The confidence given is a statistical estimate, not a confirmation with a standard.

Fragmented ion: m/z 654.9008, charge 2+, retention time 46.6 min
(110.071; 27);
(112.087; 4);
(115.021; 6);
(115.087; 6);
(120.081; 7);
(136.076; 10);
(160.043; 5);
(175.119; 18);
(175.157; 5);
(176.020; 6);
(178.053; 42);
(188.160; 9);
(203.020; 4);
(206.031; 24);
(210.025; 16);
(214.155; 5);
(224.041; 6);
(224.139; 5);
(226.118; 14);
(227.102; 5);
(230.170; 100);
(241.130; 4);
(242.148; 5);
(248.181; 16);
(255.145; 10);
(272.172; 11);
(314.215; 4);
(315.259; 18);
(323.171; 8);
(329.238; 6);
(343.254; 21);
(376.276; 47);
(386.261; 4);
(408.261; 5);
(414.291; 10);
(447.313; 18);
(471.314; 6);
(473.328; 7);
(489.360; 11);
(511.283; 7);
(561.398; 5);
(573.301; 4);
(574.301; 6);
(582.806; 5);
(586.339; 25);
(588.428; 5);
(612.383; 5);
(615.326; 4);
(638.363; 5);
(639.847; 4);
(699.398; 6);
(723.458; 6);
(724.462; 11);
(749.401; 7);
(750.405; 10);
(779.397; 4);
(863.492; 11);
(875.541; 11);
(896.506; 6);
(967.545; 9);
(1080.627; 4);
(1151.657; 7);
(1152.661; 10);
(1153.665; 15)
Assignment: [TMT6plex]-IAGDYIAK[TMT6plex]
Assignment confidence: confident
Modified residues: a TMT 6/10/11-plex tag on the N-terminus and a TMT 6/10/11-plex tag on K8
Calculated monoisotopic mass: 1307.7855 Da
Precursor error: +1.2 ppm
Backbone bonds with an ion: 7 of 7
Precursor neutral mass: 1307.787 Da
Order not shown by the fragments: none
Interpreted peaks: y1 (376.276), y2 (447.313), y4 (723.458), b1 (343.254), b2 (414.291), b3 (471.314), b4 (586.339), b5 (749.401), a1 (315.259), immonium Y (136.076), intact tag (230.170)

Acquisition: The protease here was trypsin.